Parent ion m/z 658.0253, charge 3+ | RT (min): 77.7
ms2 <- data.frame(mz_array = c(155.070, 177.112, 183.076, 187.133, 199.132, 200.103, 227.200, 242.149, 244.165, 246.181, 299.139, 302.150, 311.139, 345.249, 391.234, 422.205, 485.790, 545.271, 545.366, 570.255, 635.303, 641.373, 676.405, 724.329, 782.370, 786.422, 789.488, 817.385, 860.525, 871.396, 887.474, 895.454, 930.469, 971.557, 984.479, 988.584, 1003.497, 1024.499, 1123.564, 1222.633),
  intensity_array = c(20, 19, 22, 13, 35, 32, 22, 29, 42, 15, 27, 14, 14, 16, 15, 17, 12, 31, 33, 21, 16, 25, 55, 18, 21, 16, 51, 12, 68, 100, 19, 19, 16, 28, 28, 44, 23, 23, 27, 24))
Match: YYKDPGFIQALMTVVVK 99%
Modified residues: none | Elemental formula: C94H146N20O24S | Monoisotopic mass: 1971.0540 Da | Error: +0.1 ppm | Matched intensity: 52% | Observed mass: 1971.054 Da
Peak labels: [(242.149, "IQ internal"), (246.181, "y2"), (299.139, "a2"), (302.150, "PGF internal"), (345.249, "y3"), (485.790, "y9-H2O++"), (545.366, "y5"), (570.255, "b4"), (676.405, "y6"), (724.329, "b6"), (789.488, "y7"), (860.525, "y8"), (871.396, "b7"), (971.557, "y9-NH3"), (984.479, "b8"), (988.584, "y9")]
Probably co-isolated: AQYFIKVVELFDEFPK, 3+, precursor 658.35. Ions: b2 200.103, y2 244.165, y3 391.234, y5 635.303, y6 782.370, y7 895.454, y8 1024.499, y9 1123.564, y10 1222.633

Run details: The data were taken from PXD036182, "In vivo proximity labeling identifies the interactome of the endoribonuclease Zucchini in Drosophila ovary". Derived from Drosophila melanogaster. Sample conditions: material: ovary; genotype: transgenic Zucchini-TurboID; treatment: bait: Zucchini-TurboID; extract: streptavidin-enriched biotinylated peptides. Proteolytic enzyme: trypsin. The measurements used Orbitrap Eclipse as the mass spectrometer and HCD for fragmentation.